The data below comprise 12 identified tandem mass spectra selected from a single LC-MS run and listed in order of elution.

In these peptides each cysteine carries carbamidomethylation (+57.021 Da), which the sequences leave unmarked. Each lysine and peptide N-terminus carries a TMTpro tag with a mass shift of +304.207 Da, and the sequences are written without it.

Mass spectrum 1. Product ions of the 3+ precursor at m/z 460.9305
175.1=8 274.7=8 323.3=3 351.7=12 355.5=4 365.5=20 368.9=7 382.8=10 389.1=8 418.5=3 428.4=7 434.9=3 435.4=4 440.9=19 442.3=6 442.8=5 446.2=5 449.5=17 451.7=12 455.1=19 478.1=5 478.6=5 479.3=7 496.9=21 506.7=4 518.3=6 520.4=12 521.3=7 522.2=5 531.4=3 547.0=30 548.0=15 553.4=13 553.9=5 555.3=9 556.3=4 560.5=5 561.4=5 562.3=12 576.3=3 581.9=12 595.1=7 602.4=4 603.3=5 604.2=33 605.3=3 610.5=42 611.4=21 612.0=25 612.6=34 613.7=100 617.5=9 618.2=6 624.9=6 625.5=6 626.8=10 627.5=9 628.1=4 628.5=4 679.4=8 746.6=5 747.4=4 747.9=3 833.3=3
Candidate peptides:
1. SRSEVELTR | firm
Monoisotopic mass: 1379.7693 Da
Error: +0.2 ppm
Explained intensity: 21%
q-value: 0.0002
Protein's organism: Mus musculus
Residues whose order the peaks leave open: S1-R2, S3-E4
Assigned peaks: b8++ 604.2, b6++ 496.9, precursor-H2O+++ 455.1, b7++ 553.4, a2 520.4, b4++ 382.8, y5 or b3-H2O 617.5, y3 389.1, y1 175.1, b3-NH3 618.2, y4 518.3, y7 833.3

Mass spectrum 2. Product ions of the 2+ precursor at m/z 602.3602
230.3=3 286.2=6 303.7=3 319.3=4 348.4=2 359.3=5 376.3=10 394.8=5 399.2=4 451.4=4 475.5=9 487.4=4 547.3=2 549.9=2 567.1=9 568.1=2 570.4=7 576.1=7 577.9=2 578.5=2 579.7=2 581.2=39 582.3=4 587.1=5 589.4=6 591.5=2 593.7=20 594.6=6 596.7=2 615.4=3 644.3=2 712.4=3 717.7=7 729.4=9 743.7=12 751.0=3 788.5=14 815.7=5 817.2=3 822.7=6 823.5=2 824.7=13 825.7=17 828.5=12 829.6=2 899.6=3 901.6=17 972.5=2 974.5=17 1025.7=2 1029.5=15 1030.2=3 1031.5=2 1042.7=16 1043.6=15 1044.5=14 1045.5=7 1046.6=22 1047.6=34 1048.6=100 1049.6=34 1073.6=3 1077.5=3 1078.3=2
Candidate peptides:
1. AVNQAIQR | firm
Monoisotopic mass: 1202.7056 Da
Error: +0.2 ppm
Explained intensity: 20%
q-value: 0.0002
Protein's organism: Mus musculus
Residues whose order the peaks leave open: Q7-R8
Assigned peaks: precursor-H2O++ 593.7, b6 901.6, b5 788.5, y7 828.5, b1 376.3, b2 475.5, y6 729.4, b3 589.4, y2-NH3 286.2, y4 487.4, y3-NH3 399.2, y6-NH3 712.4, y5 615.4, y7 isotope 829.6, a1 348.4

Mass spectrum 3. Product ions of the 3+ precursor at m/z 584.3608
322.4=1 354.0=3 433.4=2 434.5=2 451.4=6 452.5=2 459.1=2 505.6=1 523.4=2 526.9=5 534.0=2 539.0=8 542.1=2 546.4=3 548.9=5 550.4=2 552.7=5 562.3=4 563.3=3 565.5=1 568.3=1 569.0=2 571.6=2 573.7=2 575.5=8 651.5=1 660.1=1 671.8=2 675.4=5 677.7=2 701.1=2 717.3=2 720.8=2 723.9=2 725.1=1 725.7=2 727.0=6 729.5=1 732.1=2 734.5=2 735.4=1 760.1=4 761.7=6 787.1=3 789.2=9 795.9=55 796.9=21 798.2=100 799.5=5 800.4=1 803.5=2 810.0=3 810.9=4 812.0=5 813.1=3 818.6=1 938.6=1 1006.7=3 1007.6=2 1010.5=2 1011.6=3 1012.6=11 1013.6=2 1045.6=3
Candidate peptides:
1. QLEQLEVKR | good
Monoisotopic mass: 1750.0598 Da
Error: +0.4 ppm
Explained intensity: 9%
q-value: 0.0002
Protein's organism: Mus musculus
Residues whose order the peaks leave open: L5-E6, V7-K8
Assigned peaks: b8++ 789.2, y6++ 539.0, b3 675.4, b6 1045.6, b2 546.4, b1 433.4, b4 803.5

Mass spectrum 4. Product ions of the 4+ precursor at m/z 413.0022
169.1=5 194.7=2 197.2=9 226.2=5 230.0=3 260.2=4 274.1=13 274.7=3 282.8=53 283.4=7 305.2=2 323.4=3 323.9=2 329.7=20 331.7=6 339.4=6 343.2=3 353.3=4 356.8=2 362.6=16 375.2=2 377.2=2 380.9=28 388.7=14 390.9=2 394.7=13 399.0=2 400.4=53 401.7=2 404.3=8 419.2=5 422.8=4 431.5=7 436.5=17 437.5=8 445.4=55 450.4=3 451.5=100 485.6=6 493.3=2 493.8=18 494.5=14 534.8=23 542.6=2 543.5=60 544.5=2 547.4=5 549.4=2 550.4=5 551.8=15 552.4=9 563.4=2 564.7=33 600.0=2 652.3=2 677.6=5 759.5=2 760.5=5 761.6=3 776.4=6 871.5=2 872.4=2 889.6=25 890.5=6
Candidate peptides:
1. GGQDNIPVLK | firm
Monoisotopic mass: 1647.9805 Da
Error: -0.5 ppm
Explained intensity: 65%
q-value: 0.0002
Protein's organism: Mus musculus
Residues whose order the peaks leave open: G2-Q3
Assigned peaks: y1 451.5, b8++ 543.5, b6++ 445.4, y2++ 282.8, y2 564.7, y4++ 380.9, b6 889.6, b8-H2O++ 534.8, b7++ 493.8, b6-H2O++ 436.5, b1 362.6, y7++ 551.8, b5++ 388.7, y6++ 494.5, b5 776.4, b6 isotope 890.5, b3 547.4, b9++ 600.0

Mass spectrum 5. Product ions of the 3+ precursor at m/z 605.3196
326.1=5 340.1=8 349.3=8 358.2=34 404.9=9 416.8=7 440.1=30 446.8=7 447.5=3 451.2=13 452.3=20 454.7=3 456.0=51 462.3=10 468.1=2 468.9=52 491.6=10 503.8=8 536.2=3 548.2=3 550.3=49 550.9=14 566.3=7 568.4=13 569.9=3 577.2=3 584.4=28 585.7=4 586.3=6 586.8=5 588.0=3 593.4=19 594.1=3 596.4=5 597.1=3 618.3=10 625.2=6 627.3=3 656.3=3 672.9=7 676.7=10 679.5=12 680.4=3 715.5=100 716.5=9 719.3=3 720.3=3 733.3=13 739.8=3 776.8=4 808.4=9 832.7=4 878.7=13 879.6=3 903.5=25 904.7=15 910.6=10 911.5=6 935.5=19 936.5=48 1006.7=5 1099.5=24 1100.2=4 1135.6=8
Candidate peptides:
1. CTIEAGYPGVLSSR | firm
Monoisotopic mass: 1812.9365 Da
Error: +0.3 ppm
Explained intensity: 53%
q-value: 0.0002
Protein's organism: Mus musculus
Residues whose order the peaks leave open: C1-T2, G9-V10, S12-R14
Assigned peaks: y7 715.5, b7++ 550.3, b6 936.5, y7++ 358.2, y8++ 440.1, b7 1099.5, y9 935.5, b11++ 733.3, y8 878.7, y11++ 568.4, b3 679.5, y6 618.3, b10++ 676.7, y4 462.3, b4 808.4, y7 isotope 716.5, b4++ 404.9, y11 1135.6, y10++ 503.8, b2 566.3, y10 1006.7, b3 isotope 680.4

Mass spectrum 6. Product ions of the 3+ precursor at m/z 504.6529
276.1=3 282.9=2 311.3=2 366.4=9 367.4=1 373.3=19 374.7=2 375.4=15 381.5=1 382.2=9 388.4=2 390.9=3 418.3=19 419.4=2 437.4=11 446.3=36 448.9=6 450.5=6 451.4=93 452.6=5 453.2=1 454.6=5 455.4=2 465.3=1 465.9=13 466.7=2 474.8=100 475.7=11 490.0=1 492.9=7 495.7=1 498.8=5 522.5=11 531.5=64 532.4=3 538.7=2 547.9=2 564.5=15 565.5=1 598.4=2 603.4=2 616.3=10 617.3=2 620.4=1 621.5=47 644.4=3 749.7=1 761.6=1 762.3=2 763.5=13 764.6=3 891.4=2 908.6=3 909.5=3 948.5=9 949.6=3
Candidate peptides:
1. IPTFQGLK | firm
Monoisotopic mass: 1510.9368 Da
Error: +0.0 ppm
Explained intensity: 86%
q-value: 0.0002
Protein's organism: Mus musculus
Residues whose order the peaks leave open: P2-T3
Assigned peaks: b6++ 474.8, y1 451.4, b7++ 531.5, y3 621.5, b5++ 446.3, b1 418.3, b4-H2O++ 373.3, y4++ 375.4, y2 564.5, b6-H2O++ 465.9, b4 763.5, b5-H2O++ 437.4, b7-H2O++ 522.5, b3 616.3, b4++ 382.2, b6 948.5, y5++ 448.9, y1 isotope 452.6, b4 isotope 764.6, b6 isotope 949.6, b3-H2O 598.4, y3++ 311.3, y7++ 547.9, b3 isotope 617.3, b1 isotope 419.4, y2 isotope 565.5

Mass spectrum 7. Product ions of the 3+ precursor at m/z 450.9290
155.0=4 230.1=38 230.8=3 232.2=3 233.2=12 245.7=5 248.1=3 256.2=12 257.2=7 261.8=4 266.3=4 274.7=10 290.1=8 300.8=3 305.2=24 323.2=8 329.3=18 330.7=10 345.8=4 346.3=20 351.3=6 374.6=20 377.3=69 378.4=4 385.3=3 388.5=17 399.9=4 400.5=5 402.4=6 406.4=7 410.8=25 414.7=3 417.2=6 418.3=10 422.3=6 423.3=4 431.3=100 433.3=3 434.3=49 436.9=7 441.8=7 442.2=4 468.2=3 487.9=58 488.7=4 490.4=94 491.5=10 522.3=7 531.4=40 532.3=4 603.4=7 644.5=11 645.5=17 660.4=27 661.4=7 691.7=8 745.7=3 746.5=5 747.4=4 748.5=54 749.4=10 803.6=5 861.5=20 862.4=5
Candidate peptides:
1. LLCGLLSDR | firm
Monoisotopic mass: 1349.7662 Da
Error: -0.7 ppm
Explained intensity: 62%
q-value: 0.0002
Protein's organism: Mus musculus
Residues whose order the peaks leave open: D8-R9
Assigned peaks: b5++ 431.3, y4 490.4, y3 377.3, b6++ 487.9, b4 748.5, b2 or b7++ 531.4, y6 660.4, y7++ 410.8, b3++ 346.3, b5 861.5, b4++ 374.6, y6++ 330.7, y4 isotope 491.5, b1 418.3, b4 isotope 749.4, y2 290.1, y5 603.4, y6 isotope 661.4, y4++ 245.7, b5 isotope 862.4, y3 isotope 378.4

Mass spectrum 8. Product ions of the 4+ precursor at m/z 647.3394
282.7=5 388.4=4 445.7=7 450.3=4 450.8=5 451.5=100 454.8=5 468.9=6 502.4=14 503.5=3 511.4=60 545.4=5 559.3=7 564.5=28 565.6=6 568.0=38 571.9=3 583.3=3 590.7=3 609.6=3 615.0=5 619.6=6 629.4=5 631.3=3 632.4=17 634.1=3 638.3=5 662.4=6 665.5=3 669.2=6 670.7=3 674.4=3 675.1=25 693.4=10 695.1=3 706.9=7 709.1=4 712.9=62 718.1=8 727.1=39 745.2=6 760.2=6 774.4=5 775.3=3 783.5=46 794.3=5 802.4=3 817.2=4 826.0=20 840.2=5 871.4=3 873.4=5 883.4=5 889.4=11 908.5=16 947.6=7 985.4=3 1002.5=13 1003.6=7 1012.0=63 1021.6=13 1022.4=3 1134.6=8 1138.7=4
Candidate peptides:
1. SWDTNLIECNLDQELK | firm
Monoisotopic mass: 2585.3292 Da
Error: -0.3 ppm
Explained intensity: 61%
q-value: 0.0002
Protein's organism: Mus musculus
Residues whose order the peaks leave open: S1-N5, C9-L11, D12-E14
Assigned peaks: y1 451.5, b14++ 1012.0, b6++ 511.4, y10++ 783.5, y9++ 727.1, b7++ 568.0, y2 564.5, b11++ 826.0, b8++ 632.4, b5 908.5, b6 1021.6, b3 or y3 693.4, y9-H2O++ 718.1, b7 1134.6, y8++ 662.4, y2 isotope 565.6, y11++ 840.2, b6 isotope 1022.4, a3 665.5

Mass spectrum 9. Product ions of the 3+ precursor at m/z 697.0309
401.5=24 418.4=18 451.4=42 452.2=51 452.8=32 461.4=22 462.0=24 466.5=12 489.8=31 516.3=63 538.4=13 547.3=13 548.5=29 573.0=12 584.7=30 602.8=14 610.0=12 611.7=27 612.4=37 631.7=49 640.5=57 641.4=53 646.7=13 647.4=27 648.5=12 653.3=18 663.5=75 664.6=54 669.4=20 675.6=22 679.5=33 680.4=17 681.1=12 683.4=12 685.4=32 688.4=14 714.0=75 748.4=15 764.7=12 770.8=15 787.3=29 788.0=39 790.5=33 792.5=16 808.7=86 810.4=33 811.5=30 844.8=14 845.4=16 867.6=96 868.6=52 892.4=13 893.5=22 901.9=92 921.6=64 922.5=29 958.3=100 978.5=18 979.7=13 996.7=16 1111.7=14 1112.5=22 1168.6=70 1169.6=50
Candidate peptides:
1. ISSDTIGDEGFFDLLR | firm
Monoisotopic mass: 2088.0700 Da
Error: +0.4 ppm
Explained intensity: 47%
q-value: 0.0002
Protein's organism: Mus musculus
Residues whose order the peaks leave open: S2-I6, D8-E9
Assigned peaks: b15++ 958.3, y7 867.6, b14++ 901.9, b11++ 714.0, y5 663.5, y10 1168.6, b6 921.6, y4 516.3, b10++ 640.5, y7 isotope 868.6, y10 isotope 1169.6, y6 810.4, y10++ 584.7, b6 isotope 922.5, y3 401.5, b1 418.4, y6-H2O 792.5, y9 1111.7, b8++ or y9-H2O++ 547.3, b8-H2O++ 538.4

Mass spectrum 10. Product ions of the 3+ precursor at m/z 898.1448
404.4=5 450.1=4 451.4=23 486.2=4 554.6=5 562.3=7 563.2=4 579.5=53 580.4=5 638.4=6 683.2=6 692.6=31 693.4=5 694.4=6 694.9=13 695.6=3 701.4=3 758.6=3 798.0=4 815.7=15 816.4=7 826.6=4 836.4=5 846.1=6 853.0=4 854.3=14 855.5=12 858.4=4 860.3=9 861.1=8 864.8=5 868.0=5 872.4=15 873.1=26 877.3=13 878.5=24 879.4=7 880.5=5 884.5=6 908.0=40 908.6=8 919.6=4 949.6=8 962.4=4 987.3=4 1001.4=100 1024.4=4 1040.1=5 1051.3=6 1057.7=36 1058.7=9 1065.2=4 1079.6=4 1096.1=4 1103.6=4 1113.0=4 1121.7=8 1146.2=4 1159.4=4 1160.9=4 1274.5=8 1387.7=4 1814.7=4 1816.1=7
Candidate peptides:
1. VESSFSSDMLQDLAWLQK | firm
Monoisotopic mass: 2691.4075 Da
Error: +1.9 ppm
Explained intensity: 62%
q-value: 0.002
Protein's organism: Mus musculus
Residues whose order the peaks leave open: E2-F5, S6-M9
Assigned peaks: b15++ 1001.4, y2 579.5, b14++ 908.0, b16++ 1057.7, y3 692.6, y4 878.5, y1 451.4, b13++ 872.4, b12++ 815.7, b5 854.3, b17++ 1121.7, b9 1274.5, y5 949.6, y4 isotope 879.4, y2-NH3 562.3, b10++ 694.4, b1 404.4, b5-H2O 836.4, y2 isotope 580.4, b10 1387.7, b14 1814.7, b11++ 758.6

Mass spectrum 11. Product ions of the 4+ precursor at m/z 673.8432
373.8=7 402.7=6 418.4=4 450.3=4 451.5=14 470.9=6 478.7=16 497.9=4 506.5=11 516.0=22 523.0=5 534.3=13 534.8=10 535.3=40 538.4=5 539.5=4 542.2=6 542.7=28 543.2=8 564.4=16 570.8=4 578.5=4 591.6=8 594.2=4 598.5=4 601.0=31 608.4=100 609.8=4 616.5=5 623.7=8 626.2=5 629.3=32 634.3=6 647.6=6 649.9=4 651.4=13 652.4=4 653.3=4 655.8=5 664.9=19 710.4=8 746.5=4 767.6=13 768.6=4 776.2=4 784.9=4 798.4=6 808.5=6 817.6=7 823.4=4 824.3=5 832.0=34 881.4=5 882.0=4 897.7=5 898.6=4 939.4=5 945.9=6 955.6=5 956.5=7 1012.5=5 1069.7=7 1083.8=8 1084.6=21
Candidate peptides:
1. ALSLGGQVWGNFLSCFSPEYR | good
Monoisotopic mass: 2691.3440 Da
Error: -0.1 ppm
Explained intensity: 17%
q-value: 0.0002
Protein's organism: Mus musculus
Residues whose order the peaks leave open: A1-G5, G6-Q7, W9-G10, F12-C15, P18-R21
Assigned peaks: y13++ 832.0, b8++ 516.0, y4 564.4, y5 651.4, y11++ 710.4, y6 798.4, y14++ 881.4, y10++ 653.3, b5 746.5, y5 isotope 652.4

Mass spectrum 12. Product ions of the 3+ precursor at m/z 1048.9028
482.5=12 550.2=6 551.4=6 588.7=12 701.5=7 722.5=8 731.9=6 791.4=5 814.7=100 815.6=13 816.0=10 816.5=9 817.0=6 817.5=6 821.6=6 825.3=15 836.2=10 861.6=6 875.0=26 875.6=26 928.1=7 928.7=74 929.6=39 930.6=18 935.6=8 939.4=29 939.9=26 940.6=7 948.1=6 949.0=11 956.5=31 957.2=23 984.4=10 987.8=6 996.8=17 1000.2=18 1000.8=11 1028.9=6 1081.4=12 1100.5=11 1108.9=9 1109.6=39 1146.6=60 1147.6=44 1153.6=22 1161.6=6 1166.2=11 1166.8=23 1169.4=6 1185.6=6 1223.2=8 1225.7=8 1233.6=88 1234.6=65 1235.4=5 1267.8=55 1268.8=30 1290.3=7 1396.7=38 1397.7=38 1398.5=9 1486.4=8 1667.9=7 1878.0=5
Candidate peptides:
1. GLILINPQNPLGDVYSPEELQDFLR | firm
Monoisotopic mass: 3143.6828 Da
Error: +1.2 ppm
Explained intensity: 66%
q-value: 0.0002
Protein's organism: Mus musculus
Residues whose order the peaks leave open: G1-L4, P7-Q8, P10-L11, G12-V14, P17-E19, L20-Q21, D22-R25
Assigned peaks: b5 814.7, y10 1233.6, b6 928.7, y10 isotope 1234.6, y9 1146.6, b9 1267.8, y9 isotope 1147.6, b6 isotope 929.6, y11 1396.7, y11 isotope 1397.7, b15++ 956.5, b9 isotope 1268.8, y16++ 939.4, b14++ 875.0, b8 1153.6, b16++ 1000.2, y17++ 996.8, b5 isotope 815.6, y20++ 1166.2, y19++ 1108.9, b4 701.5, y14 1667.9, y4 550.2, y16 1878.0, y6 791.4

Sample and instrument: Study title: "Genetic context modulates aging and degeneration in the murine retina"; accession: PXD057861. Taxonomy: Mus musculus. Sample details: material: retina; mixed conditions: nine mouse strains at 4, 12 and 18 months, both sexes, plus pooled carrier channel. Digestion of the proteins employed trypsin. Spectra from Orbitrap Eclipse, fragmentation method CID. Fragment m/z values are accurate only to about 0.5.